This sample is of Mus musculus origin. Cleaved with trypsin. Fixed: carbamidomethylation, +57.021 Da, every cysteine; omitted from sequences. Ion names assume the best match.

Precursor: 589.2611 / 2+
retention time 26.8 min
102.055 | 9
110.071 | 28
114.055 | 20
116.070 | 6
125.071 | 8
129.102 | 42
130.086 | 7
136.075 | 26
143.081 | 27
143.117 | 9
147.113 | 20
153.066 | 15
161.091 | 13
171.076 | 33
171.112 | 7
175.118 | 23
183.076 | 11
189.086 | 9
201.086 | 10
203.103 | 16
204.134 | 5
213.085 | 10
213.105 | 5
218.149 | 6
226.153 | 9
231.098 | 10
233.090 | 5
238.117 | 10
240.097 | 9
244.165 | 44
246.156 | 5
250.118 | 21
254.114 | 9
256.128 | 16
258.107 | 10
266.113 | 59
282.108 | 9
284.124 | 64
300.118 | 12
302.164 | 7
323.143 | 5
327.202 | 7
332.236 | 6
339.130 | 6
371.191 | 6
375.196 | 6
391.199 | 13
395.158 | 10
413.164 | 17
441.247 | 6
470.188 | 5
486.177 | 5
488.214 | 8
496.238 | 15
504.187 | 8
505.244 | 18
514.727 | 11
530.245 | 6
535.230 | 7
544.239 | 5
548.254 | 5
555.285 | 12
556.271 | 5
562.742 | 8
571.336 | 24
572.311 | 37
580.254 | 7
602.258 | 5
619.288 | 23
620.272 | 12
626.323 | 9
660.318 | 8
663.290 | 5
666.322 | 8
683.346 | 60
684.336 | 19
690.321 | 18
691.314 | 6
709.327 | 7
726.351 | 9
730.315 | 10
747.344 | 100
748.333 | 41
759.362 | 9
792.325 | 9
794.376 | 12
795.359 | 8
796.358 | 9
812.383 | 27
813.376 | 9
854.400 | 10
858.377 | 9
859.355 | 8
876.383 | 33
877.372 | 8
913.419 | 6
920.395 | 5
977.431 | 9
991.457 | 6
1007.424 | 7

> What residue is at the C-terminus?
Lysine [K].

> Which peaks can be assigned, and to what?
147.113 is y1 | 244.165 is y2 | 391.199 is y3 | 505.244 is y4 | 619.288 is y5 | 690.321 is y6 | 747.344 is y7 | 876.383 is y8 | 977.431 is y9 | 114.055 is b1 | 201.086 is b2 | 129.102 is y1-18 | 130.086 is y1-17 | 226.153 is y2-18 | 327.202 is y3-64 | 441.247 is y4-64 | 488.214 is y4-17 | 555.285 is y5-64 | 602.258 is y5-17 | 626.323 is y6-64 | 683.346 is y7-64 | 730.315 is y7-17 | 812.383 is y8-64 | 858.377 is y8-18 | 859.355 is y8-17 | 183.076 is b2-18 | 284.124 is b3-18 | 413.164 is b4-18 | 470.188 is b5-18 | 580.254 is prec-18^2 | 240.097 is EGA-18 internal | 258.107 is EGA internal | 102.055 is imm. E

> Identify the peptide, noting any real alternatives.
[Acetyl]-ASTEGANNM[Oxidation]PK 99%

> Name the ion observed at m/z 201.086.
The signal at m/z 201.086 corresponds to b2, namely the first 2 residues (AS), charge 1+.

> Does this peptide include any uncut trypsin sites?
None.

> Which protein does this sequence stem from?
Excitatory amino acid transporter 2 (Slc1a2, P43006), residues 2 to 12.

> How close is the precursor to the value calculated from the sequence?
Since the calculated m/z is 589.2613, the error works out to -0.4 ppm.